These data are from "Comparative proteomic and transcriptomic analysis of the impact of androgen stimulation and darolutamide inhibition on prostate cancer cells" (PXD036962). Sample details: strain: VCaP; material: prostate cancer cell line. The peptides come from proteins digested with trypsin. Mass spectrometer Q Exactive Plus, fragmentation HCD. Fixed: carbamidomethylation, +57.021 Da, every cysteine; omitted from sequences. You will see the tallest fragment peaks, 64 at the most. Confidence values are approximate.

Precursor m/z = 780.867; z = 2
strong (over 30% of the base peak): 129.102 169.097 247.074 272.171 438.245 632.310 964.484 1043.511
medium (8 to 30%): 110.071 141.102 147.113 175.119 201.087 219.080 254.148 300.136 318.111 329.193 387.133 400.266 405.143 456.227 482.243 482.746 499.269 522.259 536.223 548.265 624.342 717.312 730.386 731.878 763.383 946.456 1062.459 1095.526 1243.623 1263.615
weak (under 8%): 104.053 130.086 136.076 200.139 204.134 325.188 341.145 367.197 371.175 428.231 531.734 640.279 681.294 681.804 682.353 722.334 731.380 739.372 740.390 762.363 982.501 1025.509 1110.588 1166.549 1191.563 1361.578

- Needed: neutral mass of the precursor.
  The expression (m/z − 1.00728) × 2 evaluates to 1559.719 Da.

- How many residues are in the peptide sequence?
  Residue count: 14.

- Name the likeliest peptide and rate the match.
  DMASLPSESNEPKR (confidence 98%)

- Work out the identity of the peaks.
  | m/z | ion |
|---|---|
| 104.053 | imm(M) |
| 175.119 | y1 |
| 219.080 | a2 |
| 247.074 | b2 |
| 318.111 | b3 |
| 341.145 | int NEP |
| 387.133 | b4-H2O |
| 400.266 | y3 |
| 405.143 | b4 |
| 522.259 | y9++ |
| 730.386 | y6 |
| 946.456 | y8 |
| 1025.509 | y9-H2O |
| 1043.511 | y9 |
| 1243.623 | y11 |